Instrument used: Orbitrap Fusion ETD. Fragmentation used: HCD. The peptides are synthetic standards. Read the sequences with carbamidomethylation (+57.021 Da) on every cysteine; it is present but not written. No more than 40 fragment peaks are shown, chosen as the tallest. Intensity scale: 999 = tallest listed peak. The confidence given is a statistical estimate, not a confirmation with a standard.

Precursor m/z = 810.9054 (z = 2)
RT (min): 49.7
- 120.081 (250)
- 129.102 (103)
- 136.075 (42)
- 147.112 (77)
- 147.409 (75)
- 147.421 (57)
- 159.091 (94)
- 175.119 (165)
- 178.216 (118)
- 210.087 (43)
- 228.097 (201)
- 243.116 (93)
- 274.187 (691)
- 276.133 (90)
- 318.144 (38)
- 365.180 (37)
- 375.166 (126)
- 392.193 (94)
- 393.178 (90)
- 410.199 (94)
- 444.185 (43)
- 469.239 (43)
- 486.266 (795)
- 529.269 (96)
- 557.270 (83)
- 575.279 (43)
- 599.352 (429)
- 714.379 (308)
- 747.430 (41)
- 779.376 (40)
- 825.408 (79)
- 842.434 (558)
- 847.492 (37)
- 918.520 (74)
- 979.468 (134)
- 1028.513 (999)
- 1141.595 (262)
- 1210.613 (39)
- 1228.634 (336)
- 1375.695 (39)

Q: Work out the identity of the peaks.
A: 175.12 -> y(1) +R, 274.19 -> y(2) +V, 486.27 -> y(4) +PD, 599.35 -> y(5) +I, 714.38 -> y(6) +D, 842.43 -> y(7) +Q, 1028.51 -> y(8) +W, 1141.60 -> y(9) +L, 1228.63 -> y(10) +S, 1375.70 -> y(11) +F, 393.18 -> b(4), 779.38 -> b(7) +SLW, 469.24 -> y(4)-NH3, 825.41 -> y(7)-NH3, 1210.61 -> y(10)-H2O, 228.10 -> b(3)-H2O, 375.17 -> b(4)-H2O, 575.28 -> b(6)-H2O, 365.18 -> a(4), 120.08 -> imm(F), 159.09 -> imm(W)

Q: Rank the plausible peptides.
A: GSTFSLWQDIPDVR (confidence 99%)

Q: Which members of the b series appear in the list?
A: b4 and b7.

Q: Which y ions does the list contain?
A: y1, y2, y4, y5, y6, y7, y8, y9, y10 and y11.

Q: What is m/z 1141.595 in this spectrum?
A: The annotation at m/z 1141.595 is y(9), which stands for the last 9 residues (LWQDIPDVR), charge 1+.